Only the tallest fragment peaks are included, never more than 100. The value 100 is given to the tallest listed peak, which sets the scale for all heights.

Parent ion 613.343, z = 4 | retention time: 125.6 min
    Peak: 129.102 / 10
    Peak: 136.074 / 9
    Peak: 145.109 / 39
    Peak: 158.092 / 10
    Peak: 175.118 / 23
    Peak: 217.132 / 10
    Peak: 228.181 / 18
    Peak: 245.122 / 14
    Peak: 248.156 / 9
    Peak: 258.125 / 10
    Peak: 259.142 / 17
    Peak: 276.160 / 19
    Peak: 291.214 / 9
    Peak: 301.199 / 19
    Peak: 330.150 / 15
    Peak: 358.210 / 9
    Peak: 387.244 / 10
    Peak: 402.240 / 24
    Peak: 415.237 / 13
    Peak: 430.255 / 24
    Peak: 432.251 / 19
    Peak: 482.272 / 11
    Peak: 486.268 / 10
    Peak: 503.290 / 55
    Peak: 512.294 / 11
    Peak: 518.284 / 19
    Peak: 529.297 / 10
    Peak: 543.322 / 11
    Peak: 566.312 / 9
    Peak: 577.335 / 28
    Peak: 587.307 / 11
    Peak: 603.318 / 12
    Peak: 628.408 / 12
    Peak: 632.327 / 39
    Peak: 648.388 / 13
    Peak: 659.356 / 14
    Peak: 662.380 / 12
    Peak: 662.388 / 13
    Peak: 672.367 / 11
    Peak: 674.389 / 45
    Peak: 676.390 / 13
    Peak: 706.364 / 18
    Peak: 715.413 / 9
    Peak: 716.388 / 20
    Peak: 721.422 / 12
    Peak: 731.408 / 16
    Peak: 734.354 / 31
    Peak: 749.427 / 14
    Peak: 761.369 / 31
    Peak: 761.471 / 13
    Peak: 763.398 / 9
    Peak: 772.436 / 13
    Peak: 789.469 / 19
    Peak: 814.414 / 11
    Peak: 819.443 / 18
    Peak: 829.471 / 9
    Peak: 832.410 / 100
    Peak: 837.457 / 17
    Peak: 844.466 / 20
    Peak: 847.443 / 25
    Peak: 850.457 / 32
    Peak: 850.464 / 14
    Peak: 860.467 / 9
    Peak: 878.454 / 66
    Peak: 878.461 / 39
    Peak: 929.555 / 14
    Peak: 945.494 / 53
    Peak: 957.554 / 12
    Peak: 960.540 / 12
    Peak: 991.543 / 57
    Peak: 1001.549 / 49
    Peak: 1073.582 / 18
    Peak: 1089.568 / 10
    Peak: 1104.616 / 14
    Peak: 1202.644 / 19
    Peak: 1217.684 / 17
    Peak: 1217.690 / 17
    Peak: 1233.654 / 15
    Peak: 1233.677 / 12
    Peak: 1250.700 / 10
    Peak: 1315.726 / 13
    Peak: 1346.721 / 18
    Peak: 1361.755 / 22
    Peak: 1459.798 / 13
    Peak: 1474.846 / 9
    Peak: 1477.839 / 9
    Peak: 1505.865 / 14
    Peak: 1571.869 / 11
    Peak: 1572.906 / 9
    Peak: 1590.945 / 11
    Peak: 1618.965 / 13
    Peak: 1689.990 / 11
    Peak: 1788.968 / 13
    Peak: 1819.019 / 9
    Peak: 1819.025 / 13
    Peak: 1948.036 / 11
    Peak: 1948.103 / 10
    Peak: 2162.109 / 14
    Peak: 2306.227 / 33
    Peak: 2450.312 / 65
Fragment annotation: 145.109 cleaved tag | 158.092 y(1)-NH3 | 175.118 y(1) | 248.156 a(1) | 259.142 y(2)-NH3 | 276.160 y(2) | 358.210 y(3)-NH3 | 387.244 int NK(+144.10) | 415.237 y(4)-NH3 | 432.251 y(4) | 486.268 y(5)-NH3 | 503.290 y(5) | 603.318 int NK(+144.10)SE | 628.408 int LIEK(+144.10) | 632.327 y(6) | 662.388 b(3) | 721.422 y(12)-H2O(2+) | 731.408 b(4)-H2O | 749.427 b(4) | 761.369 y(7) | 814.414 y(8)-H2O | 832.410 y(8) | 850.464 a(5) | 860.467 b(5)-H2O | 878.461 b(5) | 945.494 y(9) | 991.543 b(6) | 1001.549 b(14)-NH3(2+) | 1104.616 b(7) | 1217.690 y(10) | 1233.677 b(8) | 1346.721 y(11) | 1459.798 y(12) | 1505.865 b(9) | 1572.906 y(13) | 1590.945 a(10) | 1618.965 b(10) | 1689.990 b(11) | 1788.968 y(15) | 1819.025 b(12) | 1948.103 b(13)
Candidate sequences:
1. (+144.10)-MNK(+144.10)SELIEK(+144.10)IAEEAGVTR (prob. 99%)
Molecular formula: C97[13C]9H184N27[15N]3O33S; Share of listed intensity explained: 46%; Cleavages seen: 14 of 17; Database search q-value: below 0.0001; Organism: Acidithiobacillus ferrooxidans

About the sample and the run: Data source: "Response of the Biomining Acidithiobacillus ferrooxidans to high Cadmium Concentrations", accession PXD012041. Origin (species): Acidithiobacillus ferrooxidans ATCC 53993. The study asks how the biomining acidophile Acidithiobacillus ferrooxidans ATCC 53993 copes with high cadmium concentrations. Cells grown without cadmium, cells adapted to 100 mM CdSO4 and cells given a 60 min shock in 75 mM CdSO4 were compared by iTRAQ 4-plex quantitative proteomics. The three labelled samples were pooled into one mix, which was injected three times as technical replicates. Conditions of this sample: strain: ATCC 53993; material: cells; itraq mix: control (114), adapted to 100 mM CdSO4 (115), 60 min shock in 75 mM CdSO4 (116). The digest was prepared with trypsin. Mass spectrometer used: TripleTOF 5600.